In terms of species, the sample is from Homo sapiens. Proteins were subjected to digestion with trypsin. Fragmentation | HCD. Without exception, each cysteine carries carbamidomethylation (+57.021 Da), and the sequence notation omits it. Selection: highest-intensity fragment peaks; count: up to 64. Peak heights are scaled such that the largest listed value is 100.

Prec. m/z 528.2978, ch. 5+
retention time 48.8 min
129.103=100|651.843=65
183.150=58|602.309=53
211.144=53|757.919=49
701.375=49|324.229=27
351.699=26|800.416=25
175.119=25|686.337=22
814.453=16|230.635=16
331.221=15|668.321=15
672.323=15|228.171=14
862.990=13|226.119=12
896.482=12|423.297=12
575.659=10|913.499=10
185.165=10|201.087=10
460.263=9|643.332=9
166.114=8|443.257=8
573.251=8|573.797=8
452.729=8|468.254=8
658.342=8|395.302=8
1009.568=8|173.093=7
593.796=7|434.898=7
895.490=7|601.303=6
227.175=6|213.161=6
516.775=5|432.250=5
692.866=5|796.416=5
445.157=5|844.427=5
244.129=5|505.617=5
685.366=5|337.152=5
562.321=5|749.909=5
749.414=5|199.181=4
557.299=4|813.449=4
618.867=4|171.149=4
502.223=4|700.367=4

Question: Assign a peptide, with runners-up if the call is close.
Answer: VKAEEDKIPLLVVGNKSDLEERR [high, 98%]

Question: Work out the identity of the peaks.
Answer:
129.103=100 none|651.843=65 y11²⁺
183.150=58 none|602.309=53 y10²⁺
211.144=53 b2-NH3|757.919=49 y13²⁺
701.375=49 y12²⁺|324.229=27 internal IPL
351.699=26 y5²⁺|800.416=25 b7
175.119=25 y1|686.337=22 none
814.453=16 y14²⁺|230.635=16 y3²⁺
331.221=15 y2|668.321=15 none
672.323=15 b6|228.171=14 b2
862.990=13 y15²⁺|226.119=12 none
896.482=12 b8-NH3|423.297=12 internal PLLV
575.659=10 y15³⁺|913.499=10 b8
185.165=10 internal LV-CO|201.087=10 internal AE
460.263=9 y3|643.332=9 y11-NH3²⁺
166.114=8 y2²⁺|443.257=8 none
573.251=8 none|573.797=8 y9²⁺
452.729=8 y7²⁺|468.254=8 none
658.342=8 none|395.302=8 none
1009.568=8 none|173.093=7 internal AE-CO
593.796=7 y10-NH3²⁺|434.898=7 y11³⁺
895.490=7 b8-H2O|601.303=6 none
227.175=6 internal LL|213.161=6 internal LV
516.775=5 y8²⁺|432.250=5 none
692.866=5 y12-NH3²⁺|796.416=5 none
445.157=5 internal AEED|844.427=5 none
244.129=5 internal DK|505.617=5 y13³⁺
685.366=5 y5-NH3|337.152=5 none
562.321=5 b10²⁺|749.909=5 none
749.414=5 none|199.181=4 internal LL-CO
557.299=4 b5|813.449=4 none
618.867=4 b11²⁺|171.149=4 none
502.223=4 none|700.367=4 none